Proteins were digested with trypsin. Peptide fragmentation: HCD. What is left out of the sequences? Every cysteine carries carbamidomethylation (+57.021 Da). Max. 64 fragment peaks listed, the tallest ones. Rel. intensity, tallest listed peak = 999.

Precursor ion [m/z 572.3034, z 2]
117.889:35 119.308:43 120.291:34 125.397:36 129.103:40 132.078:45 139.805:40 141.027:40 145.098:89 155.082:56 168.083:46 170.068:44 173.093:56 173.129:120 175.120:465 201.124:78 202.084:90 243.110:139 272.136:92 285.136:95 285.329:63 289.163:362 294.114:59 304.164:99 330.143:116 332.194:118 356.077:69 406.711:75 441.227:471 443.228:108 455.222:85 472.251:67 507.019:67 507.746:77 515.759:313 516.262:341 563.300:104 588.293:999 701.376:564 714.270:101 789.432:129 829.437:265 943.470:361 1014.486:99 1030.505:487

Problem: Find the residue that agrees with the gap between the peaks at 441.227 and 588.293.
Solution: The match is phenylalanine (F): gap 147.066, residue mass 147.068.

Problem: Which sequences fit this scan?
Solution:
#1 ISNQIFHER [99%]

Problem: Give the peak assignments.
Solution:
- a2, 173.129
- y1, 175.120
- b2, 201.124
- internal SN, 202.084
- internal NQ, 243.110
- internal FH, 285.136
- y2, 304.164
- internal SNQ, 330.143
- y6-NH3^2, 406.711
- y3, 441.227
- b4, 443.228
- y8^2, 515.759
- y8^2 iso1, 516.262
- precursor-H2O^2, 563.300
- y4, 588.293
- y5, 701.376
- y6, 829.437
- y7, 943.470
- y8, 1030.505

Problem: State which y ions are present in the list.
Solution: y1, y2, y3, y4, y5, y6, y7 and y8.

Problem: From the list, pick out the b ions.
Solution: b2 and b4.

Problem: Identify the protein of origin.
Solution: WD repeat-containing protein 25 (WDR25, Q64LD2), residues 418 to 426.

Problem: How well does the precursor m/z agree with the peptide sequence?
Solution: From the calculated m/z, 572.2989, an error of +7.9 ppm follows.